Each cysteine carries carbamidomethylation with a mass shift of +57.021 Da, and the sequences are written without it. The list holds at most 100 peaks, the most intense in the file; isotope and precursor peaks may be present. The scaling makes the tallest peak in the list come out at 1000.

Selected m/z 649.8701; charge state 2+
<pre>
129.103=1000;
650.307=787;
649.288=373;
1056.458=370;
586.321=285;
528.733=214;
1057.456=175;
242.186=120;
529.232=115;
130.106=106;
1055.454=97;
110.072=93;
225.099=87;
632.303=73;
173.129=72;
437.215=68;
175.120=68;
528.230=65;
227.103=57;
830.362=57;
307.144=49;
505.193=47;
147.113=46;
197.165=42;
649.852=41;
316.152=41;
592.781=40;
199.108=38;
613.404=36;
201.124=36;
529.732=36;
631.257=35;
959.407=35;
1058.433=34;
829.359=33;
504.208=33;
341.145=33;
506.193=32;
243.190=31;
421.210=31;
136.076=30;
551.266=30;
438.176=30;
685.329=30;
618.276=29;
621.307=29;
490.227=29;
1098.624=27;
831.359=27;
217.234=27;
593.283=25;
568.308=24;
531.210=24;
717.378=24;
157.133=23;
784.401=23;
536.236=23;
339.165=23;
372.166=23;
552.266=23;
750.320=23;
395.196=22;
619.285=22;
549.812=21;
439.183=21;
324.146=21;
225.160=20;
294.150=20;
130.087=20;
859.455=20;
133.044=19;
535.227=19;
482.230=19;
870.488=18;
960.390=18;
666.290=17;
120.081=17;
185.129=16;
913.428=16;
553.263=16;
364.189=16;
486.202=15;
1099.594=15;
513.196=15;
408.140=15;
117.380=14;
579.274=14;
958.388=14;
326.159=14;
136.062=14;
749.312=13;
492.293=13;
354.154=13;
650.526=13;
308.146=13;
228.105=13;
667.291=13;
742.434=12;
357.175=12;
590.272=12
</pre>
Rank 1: SIDLQEPLQKK
Reliability: 90%
Mods: none
Formula: C57H99N15O19
Calculated monoisotopic mass: 1297.7242 Da
Explained intensity: 23%
Species: Mus musculus
Precursor neutral mass: 1297.726 Da
Assignments: 129.103 (y1-H2O), 130.106 (y1-H2O iso1), 173.129 (a2), 147.113 (y1), 316.152 (b3), 613.404 (y5), 201.124 (b2), 1098.624 (y9), 568.308 (b10-NH3++), 549.812 (y9++), 130.087 (y1-NH3), 492.293 (y8++)
Further peaks fit a co-eluting peptide: LKPEYDIMCK, charge 2, m/z 648.82; its peaks: 242.186 (b2), 307.144 (y2), 551.266 (y4), 829.359 (y6), 859.455 (b7), 1055.454 (y8)

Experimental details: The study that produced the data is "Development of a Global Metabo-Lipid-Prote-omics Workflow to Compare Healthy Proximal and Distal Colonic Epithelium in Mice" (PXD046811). The sample material stems from Mus musculus. Experimental condition: genotype: wild type; health: healthy. Proteolysis: trypsin. Spectra were acquired by HCD fragmentation; the instrument was Q Exactive HF-X.